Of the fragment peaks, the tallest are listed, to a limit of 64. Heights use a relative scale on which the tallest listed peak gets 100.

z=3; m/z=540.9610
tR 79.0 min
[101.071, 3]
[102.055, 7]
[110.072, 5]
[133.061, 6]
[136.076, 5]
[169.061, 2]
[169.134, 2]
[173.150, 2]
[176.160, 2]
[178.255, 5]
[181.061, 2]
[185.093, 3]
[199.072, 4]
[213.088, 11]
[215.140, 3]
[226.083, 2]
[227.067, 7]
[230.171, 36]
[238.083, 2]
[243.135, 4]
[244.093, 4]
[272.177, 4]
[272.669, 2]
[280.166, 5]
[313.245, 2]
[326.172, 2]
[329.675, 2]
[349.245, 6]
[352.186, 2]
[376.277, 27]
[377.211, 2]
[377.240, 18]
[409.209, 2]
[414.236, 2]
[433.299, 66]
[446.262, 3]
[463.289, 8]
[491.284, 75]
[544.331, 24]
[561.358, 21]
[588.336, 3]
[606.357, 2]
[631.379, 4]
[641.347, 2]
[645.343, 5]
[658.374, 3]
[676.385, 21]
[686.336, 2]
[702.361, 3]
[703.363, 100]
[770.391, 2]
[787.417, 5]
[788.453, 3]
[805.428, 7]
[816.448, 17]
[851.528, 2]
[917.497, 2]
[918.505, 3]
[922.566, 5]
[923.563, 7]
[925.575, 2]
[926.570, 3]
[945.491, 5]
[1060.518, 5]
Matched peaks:
376.28 y1
433.30 y2
561.36 y3
676.39 y4
805.43 y5
918.51 y6
377.24 b1
491.28 b2
588.34 b3
703.36 b4
816.45 b5
945.49 b6
1060.52 b7
544.33 y3-NH3
272.67 y3-NH3++
658.37 y4-H2O
787.42 y5-H2O
686.34 b4-NH3
349.25 a1
463.29 a2
788.45 a5
917.50 a6
185.09 int(PD-CO)
213.09 int(PD)
215.14 int(LE-CO)
243.14 int(LE)
244.09 int(DQ)
326.17 int(PDL)
101.07 Q immonium
102.06 E immonium
230.17 tag ion
Best candidate: [+229.1629]-FNPDLEDQGK[+229.1629] (near certain, 99%)
Modified residues: a TMT 6/10/11-plex tag on the N-terminus and a TMT 6/10/11-plex tag on K10 | Chemical formula: C66[13C]8H115N15[15N]2O23 | Calculated mass: 1619.8561 Da | Bond coverage: 9 of 9 | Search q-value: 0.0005 | Observed mass: 1619.861 Da | Residues whose order the peaks leave open: none

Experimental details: The sample material stems from Desulfitobacterium hafniense DCB-2. Recorded for this sample: strain: DCB-2; material: cells; extract: OFF-Gel peptide fraction; fraction: 02. The enzyme used for digestion was trypsin. Spectra were acquired by HCD fragmentation; the instrument was Orbitrap Fusion Lumos.